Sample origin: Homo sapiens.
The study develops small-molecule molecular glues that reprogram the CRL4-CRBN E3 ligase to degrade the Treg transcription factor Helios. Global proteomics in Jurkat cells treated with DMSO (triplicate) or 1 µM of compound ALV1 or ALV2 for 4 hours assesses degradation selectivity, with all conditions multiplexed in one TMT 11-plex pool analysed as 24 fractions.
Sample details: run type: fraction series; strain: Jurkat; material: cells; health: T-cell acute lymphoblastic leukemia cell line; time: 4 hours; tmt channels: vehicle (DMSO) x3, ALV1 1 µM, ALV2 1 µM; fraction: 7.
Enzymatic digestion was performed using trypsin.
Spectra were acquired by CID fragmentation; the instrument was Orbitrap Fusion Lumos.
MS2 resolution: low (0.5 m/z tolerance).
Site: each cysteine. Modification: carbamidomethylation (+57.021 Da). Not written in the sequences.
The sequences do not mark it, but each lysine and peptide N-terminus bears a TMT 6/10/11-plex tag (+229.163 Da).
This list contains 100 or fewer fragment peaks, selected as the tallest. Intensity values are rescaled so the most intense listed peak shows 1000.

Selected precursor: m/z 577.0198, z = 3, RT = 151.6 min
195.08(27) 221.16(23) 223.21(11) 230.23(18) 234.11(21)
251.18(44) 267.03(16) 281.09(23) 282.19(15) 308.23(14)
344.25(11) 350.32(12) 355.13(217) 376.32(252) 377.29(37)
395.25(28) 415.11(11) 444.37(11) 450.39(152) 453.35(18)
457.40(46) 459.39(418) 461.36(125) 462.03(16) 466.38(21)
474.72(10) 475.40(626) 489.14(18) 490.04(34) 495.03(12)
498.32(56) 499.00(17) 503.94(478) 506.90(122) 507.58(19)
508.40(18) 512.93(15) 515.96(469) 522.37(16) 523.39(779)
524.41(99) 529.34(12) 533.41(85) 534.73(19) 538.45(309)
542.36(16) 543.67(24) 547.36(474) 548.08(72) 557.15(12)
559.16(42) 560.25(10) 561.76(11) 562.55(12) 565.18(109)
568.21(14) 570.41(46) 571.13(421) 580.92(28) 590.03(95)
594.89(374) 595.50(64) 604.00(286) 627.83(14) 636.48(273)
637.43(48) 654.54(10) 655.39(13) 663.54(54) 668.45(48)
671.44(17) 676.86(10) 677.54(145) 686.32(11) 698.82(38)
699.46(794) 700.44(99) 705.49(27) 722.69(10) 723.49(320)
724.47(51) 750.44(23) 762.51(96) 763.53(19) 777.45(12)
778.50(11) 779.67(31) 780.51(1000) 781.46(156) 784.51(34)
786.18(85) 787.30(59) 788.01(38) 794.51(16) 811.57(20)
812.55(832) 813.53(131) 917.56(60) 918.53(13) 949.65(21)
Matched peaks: 376.32 (y1) | 523.39 (y2) | 636.48 (y3) | 723.49 (y4) | 780.51 (y5) | 917.56 (y6) | 459.39 (y6^2) | 515.96 (y7^2) | 457.40 (b2) | 570.41 (b3) | 699.46 (b4) | 812.55 (b5) | 949.65 (b6) | 475.40 (b6^2) | 503.94 (b7^2) | 547.36 (b8^2) | 604.00 (b9^2) | 677.54 (b10^2) | 705.49 (y4-18) | 762.51 (y5-18) | 450.39 (y6-18^2) | 506.90 (y7-18^2) | 538.45 (b8-18^2) | 594.89 (b9-18^2) | 668.45 (b10-18^2) | 571.13 (parent-18^3) | 377.29 (y1 M+1) | 524.41 (y2 M+1) | 637.43 (y3 M+1) | 700.44 (b4 M+1) | 724.47 (y4 M+1) | 763.53 (y5-18 M+1) | 781.46 (y5 M+1) | 813.53 (b5 M+1) | 918.53 (y6 M+1)
Likeliest peptide: NLLEIHGSLFK
Estimated probability: 0.99
Error: +2.1 ppm | Share of listed intensity explained: 82% | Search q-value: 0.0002